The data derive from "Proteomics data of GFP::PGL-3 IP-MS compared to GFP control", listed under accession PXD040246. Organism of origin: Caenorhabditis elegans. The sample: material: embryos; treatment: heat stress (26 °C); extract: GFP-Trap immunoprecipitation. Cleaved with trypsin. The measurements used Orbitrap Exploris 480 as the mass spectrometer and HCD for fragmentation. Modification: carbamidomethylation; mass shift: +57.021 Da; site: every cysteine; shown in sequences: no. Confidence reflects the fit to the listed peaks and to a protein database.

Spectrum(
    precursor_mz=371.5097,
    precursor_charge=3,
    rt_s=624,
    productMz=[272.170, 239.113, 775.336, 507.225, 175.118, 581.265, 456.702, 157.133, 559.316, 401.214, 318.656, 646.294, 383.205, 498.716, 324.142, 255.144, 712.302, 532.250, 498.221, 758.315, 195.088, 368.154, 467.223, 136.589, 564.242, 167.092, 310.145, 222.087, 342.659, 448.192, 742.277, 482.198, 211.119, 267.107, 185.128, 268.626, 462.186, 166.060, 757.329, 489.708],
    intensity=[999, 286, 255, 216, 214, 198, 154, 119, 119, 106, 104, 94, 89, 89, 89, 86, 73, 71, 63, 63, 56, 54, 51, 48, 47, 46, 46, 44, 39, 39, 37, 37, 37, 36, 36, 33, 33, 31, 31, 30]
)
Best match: VTHENMEPR
P(correct): 99%
Modified residues: none
Elemental formula: C45H73N15O16S
Mass error: -0.7 ppm
Matched intensity: 80%
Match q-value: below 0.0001
From protein: N-terminal acetyltransferase B complex subunit NAA25 homolog (cra-1, Q21986)
Position in protein: 691-699
Species: Caenorhabditis elegans
Measured neutral mass: 1111.507 Da
Peak labels:
136.589  y_2++
175.118  y_1+
211.119  internal TH-CO
239.113  internal TH
255.144  y_2-NH3+
267.107  internal HE
272.170  y_2+
368.154  internal THE
383.205  y_3-H2O+
401.214  y_3+
448.192  y_7-NH3++
456.702  y_7++
467.223  b_4+
482.198  internal THEN
498.221  y_8-H2O++
498.716  y_8-NH3++
507.225  y_8++
532.250  y_4+
564.242  b_5-NH3+
581.265  b_5+
646.294  y_5+
712.302  b_6+
757.329  y_6-H2O+
758.315  y_6-NH3+
775.336  y_6+